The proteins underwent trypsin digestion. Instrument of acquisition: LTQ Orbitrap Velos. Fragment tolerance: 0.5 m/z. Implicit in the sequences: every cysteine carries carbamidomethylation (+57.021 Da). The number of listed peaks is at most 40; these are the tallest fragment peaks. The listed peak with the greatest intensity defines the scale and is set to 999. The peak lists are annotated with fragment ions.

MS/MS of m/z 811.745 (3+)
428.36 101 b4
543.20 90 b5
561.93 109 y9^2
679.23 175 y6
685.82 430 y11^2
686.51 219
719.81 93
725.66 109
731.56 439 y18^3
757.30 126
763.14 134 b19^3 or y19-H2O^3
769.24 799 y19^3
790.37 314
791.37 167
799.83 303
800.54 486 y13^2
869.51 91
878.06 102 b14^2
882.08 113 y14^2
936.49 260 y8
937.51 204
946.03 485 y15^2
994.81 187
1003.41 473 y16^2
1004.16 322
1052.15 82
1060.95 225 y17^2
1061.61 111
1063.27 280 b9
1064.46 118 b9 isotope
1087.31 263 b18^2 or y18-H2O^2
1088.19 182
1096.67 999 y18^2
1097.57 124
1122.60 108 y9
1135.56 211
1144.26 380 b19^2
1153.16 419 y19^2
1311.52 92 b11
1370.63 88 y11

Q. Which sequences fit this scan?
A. KIADDKYNDTFWKEFGTNIK - near certain, 99%

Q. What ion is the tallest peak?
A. The signal at m/z 1096.67 corresponds to y18^2, namely the last 18 residues (ADDKYNDTFWKEFGTNIK), charge 2+.

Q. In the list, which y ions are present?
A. y6, y8, y9, y11, y13, y14, y15, y16, y17, y18 and y19.